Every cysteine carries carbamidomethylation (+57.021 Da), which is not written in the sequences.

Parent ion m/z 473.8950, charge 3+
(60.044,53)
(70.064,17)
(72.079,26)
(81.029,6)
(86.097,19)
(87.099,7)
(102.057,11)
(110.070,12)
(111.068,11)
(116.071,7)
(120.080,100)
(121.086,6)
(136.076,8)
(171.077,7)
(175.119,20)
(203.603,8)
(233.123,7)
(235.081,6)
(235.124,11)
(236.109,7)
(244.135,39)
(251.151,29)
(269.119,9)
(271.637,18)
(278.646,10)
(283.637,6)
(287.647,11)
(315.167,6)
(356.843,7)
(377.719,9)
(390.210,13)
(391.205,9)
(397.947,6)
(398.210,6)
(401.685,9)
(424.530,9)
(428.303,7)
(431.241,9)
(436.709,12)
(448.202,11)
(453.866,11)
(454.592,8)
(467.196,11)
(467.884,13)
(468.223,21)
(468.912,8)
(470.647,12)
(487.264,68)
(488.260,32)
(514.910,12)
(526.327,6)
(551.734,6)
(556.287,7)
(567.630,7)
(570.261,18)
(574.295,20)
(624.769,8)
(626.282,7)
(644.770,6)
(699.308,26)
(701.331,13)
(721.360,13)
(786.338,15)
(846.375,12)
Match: LHDGFEFSPTNR
Confidence: 99%
Modifications: none
Error: +3.7 ppm
Explained intensity: 55%
Cleavages seen: 7 of 11
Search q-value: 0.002
Species: Haloferax mediterranei
Peptide ends: one end was not made by the enzyme
Fragment ions:
- imm(S), 60.044
- imm(P), 70.064
- imm(L/I), 86.097
- imm(H), 110.070
- imm(F), 120.080
- y1, 175.119
- y4++, 244.135
- b2, 251.151
- y5-H2O++, 278.646
- y5++, 287.647
- y3, 390.210
- p-H2O+++, 467.884
- p-NH3+++, 468.223
- y4, 487.264
- y5-H2O, 556.287
- b5, 570.261
- y5, 574.295
- b6, 699.308
- y6, 721.360
- b7, 846.375

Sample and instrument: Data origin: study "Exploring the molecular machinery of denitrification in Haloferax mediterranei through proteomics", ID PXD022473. The specimen is from Haloferax mediterranei ATCC 33500. Recorded for this sample: strain: R-4 (ATCC 33500); material: membrane fraction (detergent micelles); genotype: wild type; treatment: anaerobic with 50 mM nitrate (denitrifying); time: 6 days anaerobic incubation; medium: 20% salt water with 0.5% yeast extract; extract: Triton X-100 solubilised membrane proteins; method: reversed-phase peptide LC, positive ESI QTOF, Auto MS/MS. The proteins underwent trypsin digestion. The fragmentation method was CID.